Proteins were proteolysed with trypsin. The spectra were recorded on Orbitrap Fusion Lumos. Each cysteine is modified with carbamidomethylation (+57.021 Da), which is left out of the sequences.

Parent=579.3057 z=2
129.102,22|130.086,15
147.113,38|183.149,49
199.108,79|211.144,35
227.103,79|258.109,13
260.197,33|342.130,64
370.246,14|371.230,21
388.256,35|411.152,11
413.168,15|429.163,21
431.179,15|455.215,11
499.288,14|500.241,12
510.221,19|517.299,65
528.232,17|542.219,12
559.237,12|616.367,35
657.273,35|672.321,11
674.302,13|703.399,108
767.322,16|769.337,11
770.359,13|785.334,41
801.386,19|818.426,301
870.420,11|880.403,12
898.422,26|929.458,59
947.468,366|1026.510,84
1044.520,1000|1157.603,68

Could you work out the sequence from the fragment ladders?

The precursor at m/z 579.3057 with charge 2+ has a neutral mass of 1156.597 Da.

y series, read from the C-terminus, beginning at water plus a proton (19.018):
y1 147.113: +128.095 = K
y2 260.197: +113.084 = L/I
y3 388.256: +128.059 = Q
y4 517.299: +129.043 = E
y5 616.367: +99.068 = V
y6 703.399: +87.032 = S
y7 818.426: +115.027 = D
y8 947.468: +129.042 = E
y9 1044.520: +97.052 = P
Gap between the last y ion and the whole peptide (MH+): 113.08 = L/I

b ions: N-terminus first, starting mass one proton (1.007):
b2 211.144: +210.137 = tentatively L/I + P, order unknown
b4 455.215: +244.071 = tentatively D + E, or M(+15.99) + P, order unknown
b ion 770.359: +315.144 = residues left unassigned
b ion 898.422: +128.063 = Q
MH+ less water exceeds the last b ion by 241.17, corresponding to tentatively K + L/I, order unknown

Matched peptide: LPEDSVEQLK. Calculated mass: 1156.598 Da. The steps do not tell L from I, so the letters chosen there are not shown by the ladders.

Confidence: 0.99
Annotated peaks: 147.113 y1, 260.197 y2, 388.256 y3, 517.299 y4, 616.367 y5, 703.399 y6, 818.426 y7, 947.468 y8, 1044.520 y9, 211.144 b2, 455.215 b4, 770.359 b7, 898.422 b8, 129.102 y1-H2O, 130.086 y1-NH3, 370.246 y3-H2O, 371.230 y3-NH3, 499.288 y4-H2O, 929.458 y8-H2O, 1026.510 y9-H2O, 880.403 b8-H2O, 183.149 a2, 870.420 a8, 1157.603 precursor, 199.108 PE-CO internal, 227.103 PE internal, 258.109 EQ internal, 342.130 PED internal, 429.163 PEDS internal, 431.179 EDSV internal, 528.232 PEDSV internal, 657.273 PEDSVE internal